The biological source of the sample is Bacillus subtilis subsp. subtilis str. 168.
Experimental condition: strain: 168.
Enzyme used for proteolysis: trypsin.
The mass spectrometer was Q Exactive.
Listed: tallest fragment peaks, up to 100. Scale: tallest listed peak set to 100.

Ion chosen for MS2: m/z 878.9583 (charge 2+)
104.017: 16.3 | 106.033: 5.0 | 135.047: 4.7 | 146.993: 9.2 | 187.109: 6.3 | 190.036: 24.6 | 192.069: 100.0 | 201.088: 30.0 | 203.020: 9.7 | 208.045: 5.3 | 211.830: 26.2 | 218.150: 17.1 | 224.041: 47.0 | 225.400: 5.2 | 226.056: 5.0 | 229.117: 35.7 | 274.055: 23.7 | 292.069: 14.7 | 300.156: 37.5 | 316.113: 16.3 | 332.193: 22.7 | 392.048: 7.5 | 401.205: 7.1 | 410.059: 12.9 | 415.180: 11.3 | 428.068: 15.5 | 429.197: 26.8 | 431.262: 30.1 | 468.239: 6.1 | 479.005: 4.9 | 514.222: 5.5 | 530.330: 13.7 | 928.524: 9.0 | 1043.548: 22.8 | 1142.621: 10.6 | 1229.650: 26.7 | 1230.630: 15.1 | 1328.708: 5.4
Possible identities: no confident match
Precursor neutral mass: 1755.902 Da